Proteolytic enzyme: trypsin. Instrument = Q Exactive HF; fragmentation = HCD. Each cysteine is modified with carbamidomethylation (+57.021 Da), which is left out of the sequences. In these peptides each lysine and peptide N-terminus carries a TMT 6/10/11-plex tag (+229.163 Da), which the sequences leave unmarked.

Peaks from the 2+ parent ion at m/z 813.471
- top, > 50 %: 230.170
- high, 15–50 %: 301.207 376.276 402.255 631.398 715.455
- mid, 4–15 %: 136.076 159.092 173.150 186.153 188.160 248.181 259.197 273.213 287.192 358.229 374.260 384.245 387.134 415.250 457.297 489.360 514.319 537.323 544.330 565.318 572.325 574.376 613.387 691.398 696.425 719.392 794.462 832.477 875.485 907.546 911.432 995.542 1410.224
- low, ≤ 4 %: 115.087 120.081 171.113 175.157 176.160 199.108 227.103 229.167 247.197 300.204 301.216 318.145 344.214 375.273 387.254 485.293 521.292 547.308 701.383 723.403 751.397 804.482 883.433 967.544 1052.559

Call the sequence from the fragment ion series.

The precursor has m/z 813.471 and charge 2+, which gives a neutral mass of 1624.927 Da.

y series, read from the C-terminus, starting from water plus a proton (19.018):
y1 376.276: +357.258 = K(+229.16)
y3 574.376: +198.100 = possibly P + T
y4 631.398: +57.022 = G
y5 794.462: +163.064 = Y
y6 907.546: +113.084 = L/I
Gap from the last y ion to MH+: 718.39 = a gap of unknown composition

b-ion series, N-terminus onward, starting at 1.007 (a proton):
b1 287.192: +286.185 = G with the terminal +229.16
b2 384.245: +97.053 = P
b3 485.293: +101.048 = T
b4 572.325: +87.032 = S
b5 719.392: +147.067 = F
b6 832.477: +113.085 = L/I
b7 995.542: +163.065 = Y
b8 1052.559: +57.017 = G
Step from the last b ion to MH+ less water: 555.37 = a gap of unknown composition

Sequence with mass gaps: GPTSFLYG(198.100 Da)K. L is written for L/I.

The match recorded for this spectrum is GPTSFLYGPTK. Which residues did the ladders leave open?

198.100 = PT (calculated 198.100)
Calculated mass 1624.923 Da; observed 1624.927 Da.

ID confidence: 99%
Ions assigned:
y1 376.276
y3 574.376
y4 631.398
y5 794.462
y6 907.546
b1 287.192
b2 384.245
b3 485.293
b4 572.325
b5 719.392
b6 832.477
b7 995.542
b8 1052.559
y4-H2O 613.387
b5-H2O 701.383
a1 259.197
a3 457.297
a4 544.330
a5 691.398
a6 804.482
a7 967.544
int. YGP 318.145
imm F 120.081
imm Y 136.076
intact tag 230.170
Probable co-eluting peptide: ATYWCPELK [z=2] - b2 402.255, y2 489.360, b3 565.318, y4 715.455, b4 751.397, y5 875.485, b5 911.432